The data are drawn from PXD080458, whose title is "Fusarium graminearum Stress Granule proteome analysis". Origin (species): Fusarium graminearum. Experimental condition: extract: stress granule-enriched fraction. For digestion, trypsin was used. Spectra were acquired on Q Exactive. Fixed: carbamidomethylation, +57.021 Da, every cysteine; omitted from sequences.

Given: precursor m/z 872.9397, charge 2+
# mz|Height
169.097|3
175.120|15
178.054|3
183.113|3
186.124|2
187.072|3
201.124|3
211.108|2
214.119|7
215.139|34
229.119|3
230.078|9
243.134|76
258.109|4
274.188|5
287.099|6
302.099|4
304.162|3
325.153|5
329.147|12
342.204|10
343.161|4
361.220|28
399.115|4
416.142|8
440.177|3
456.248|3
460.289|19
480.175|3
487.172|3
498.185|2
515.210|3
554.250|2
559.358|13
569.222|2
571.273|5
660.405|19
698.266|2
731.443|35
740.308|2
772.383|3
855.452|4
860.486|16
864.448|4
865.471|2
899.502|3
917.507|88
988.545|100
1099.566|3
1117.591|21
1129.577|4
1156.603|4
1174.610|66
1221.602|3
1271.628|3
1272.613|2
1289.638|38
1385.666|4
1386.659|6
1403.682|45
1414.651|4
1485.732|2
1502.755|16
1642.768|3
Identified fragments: {"175.120": "y1", "274.188": "y2", "361.220": "y3", "460.289": "y4", "559.358": "y5", "660.405": "y6", "731.443": "y7", "860.486": "y8", "917.507": "y9", "988.545": "y10", "1117.591": "y11", "1174.610": "y12", "1289.638": "y13", "1403.682": "y14", "1502.755": "y15", "243.134": "b2", "342.204": "b3", "456.248": "b4", "571.273": "b5", "899.502": "y9-H2O", "1156.603": "y12-H2O", "1271.628": "y13-H2O", "1272.613": "y13-NH3", "1385.666": "y14-H2O", "1386.659": "y14-NH3", "1485.732": "y15-NH3", "554.250": "b5-NH3", "740.308": "b7-NH3", "215.139": "a2", "183.113": "internal-TV-H2O", "186.124": "internal-VN-CO", "187.072": "internal-GE", "201.124": "internal-TV", "211.108": "internal-EV-H2O", "214.119": "internal-VN", "229.119": "internal-EV", "230.078": "internal-ND", "258.109": "internal-GEA", "287.099": "internal-NDG", "302.099": "internal-DGE", "325.153": "internal-EVN-H2O", "329.147": "internal-VND", "343.161": "internal-EVN", "416.142": "internal-NDGE"}
Likeliest peptide: IEVNDGEAGEATVVSVR (secure)
Modifications: none
Molecular formula: C72H121N21O29
Precursor mass error: +0.5 ppm
Matched intensity: 92%
Bonds covered: 15 of 16
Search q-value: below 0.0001
From protein: DEAD/DEAH box helicase (FUG_LOCUS511936, A0A4U9EYC8)
Species: Gibberella zeae
Observed mass: 1743.865 Da
Residues whose order the peaks leave open: I1-E2